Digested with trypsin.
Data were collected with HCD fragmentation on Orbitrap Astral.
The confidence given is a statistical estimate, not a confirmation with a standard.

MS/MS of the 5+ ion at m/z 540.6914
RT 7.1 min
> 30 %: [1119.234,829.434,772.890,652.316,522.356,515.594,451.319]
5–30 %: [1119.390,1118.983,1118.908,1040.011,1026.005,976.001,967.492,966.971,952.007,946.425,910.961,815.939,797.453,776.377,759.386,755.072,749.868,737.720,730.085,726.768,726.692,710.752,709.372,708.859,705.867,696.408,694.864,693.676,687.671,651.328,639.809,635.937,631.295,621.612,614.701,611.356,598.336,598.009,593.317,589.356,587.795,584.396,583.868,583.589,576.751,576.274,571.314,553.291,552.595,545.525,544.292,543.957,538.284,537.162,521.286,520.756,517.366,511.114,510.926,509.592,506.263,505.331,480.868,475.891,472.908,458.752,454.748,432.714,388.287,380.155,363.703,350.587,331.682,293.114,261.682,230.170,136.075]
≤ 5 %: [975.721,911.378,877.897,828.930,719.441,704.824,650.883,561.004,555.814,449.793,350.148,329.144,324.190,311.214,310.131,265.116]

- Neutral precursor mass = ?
  That works out to 2698.421 Da: (m/z − 1.00728) × 5.

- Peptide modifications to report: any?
  Yes, record a TMTpro tag on the N-terminus and a TMTpro tag on K17.

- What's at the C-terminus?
  Residue: lysine (K).

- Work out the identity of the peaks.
  772.890 (b10^2+), 451.319 (y1), 515.594 (b10^3+), 829.434 (b11^2+), 522.356 (y2), 652.316 (b8^2+), 136.075 (imm. Y), 708.859 (b9^2+), 910.961 (b12^2+), 693.676 (b14^3+), 587.795 (b7^2+), 472.908 (b9^3+), 1040.011 (b14^2+), 553.291 (b11^3+), 726.692 (b15^3+), 966.971 (b13-17^2+), 293.114 (internal YE), 505.331 (y2-17), 261.682 (y2^2+), 265.116 (internal YE-28), 311.214 (y3^2+)

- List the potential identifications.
  (tmtpro)-NAEFDRHEIQIYEEVAK(tmtpro)
Match confidence: high

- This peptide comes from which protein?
  Protein PALS2 (PALS2, Q9NZW5), residues 316 to 332.

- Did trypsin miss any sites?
  Cleavage did not occur after R6; the total is 1.

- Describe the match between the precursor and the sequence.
  Computed m/z 540.6915, giving -0.2 ppm error.

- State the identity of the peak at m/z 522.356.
  m/z 522.356 is y2: the last 2 residues (AK), charge 1+.